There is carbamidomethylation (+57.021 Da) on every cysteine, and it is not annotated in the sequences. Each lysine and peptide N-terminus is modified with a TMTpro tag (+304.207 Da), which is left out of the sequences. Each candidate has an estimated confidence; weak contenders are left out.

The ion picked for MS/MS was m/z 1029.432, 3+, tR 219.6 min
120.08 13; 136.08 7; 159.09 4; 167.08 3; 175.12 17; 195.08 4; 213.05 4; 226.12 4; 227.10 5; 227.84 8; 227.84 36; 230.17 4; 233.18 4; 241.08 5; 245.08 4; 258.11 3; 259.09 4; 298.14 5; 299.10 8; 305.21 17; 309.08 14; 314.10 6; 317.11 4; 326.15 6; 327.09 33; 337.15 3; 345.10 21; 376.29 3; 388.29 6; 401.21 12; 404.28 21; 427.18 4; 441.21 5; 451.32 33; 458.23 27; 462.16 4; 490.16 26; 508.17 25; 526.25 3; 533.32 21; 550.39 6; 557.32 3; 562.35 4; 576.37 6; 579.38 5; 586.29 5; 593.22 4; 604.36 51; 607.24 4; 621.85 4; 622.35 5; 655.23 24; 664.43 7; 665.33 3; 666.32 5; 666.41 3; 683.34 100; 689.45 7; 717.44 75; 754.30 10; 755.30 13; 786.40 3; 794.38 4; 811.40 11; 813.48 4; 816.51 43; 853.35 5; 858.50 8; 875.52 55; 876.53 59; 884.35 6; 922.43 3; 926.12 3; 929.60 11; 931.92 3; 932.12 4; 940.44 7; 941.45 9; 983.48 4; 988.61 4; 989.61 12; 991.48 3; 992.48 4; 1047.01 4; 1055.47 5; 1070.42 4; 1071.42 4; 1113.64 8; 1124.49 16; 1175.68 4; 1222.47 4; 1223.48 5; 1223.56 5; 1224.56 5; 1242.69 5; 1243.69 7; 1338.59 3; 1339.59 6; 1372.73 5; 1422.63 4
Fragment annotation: 175.12 y1 | 226.12 int QP | 227.10 int PE | 241.08 int EE-H2O | 245.08 int DE | 258.11 int EQ | 259.09 int EE | 305.21 cleaved tag | 376.29 a1 | 401.21 y3 | 404.28 b1 | 441.21 y4-NH3 | 458.23 y4 | 533.32 b2 | 576.37 a3 | 586.29 y5 | 604.36 b3 | 665.33 y6-H2O | 666.32 y6-NH3 | 683.34 y6 | 689.45 a4 | 717.44 b4 | 794.38 y7-NH3 | 811.40 y7 | 816.51 b5 | 922.43 y8-H2O | 929.60 b6 | 940.44 y8 | 1055.47 y9 | 1113.64 b8-H3PO4 | 1124.49 y10-H3PO4 | 1222.47 y10 | 1223.48 y10 iso1 | 1223.56 y11-H3PO4 | 1224.56 y11-H3PO4 iso1 | 1242.69 b9-H3PO4 | 1243.69 b9-H3PO4 iso1 | 1338.59 y12-H3PO4
ID: VEAIVIS(ph)DEET(ph)DVS(ph)DEQPQGPER, 98%
Chemical formula: C113[13C]7H196N29[15N]2O57P3; Calculated mass: 3085.2780 Da; Explained intensity: 47%; Bonds covered: 15 of 22; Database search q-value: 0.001; Protein's organism: Homo sapiens; Precursor neutral mass: 3085.274 Da

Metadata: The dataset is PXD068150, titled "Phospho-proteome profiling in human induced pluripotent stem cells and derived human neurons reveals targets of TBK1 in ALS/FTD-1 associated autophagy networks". Sample species: Homo sapiens. Conditions of this sample: method: TMTpro 18-plex, Orbitrap HCD MS2. Digest: trypsin. Note that fragmentation was by HCD.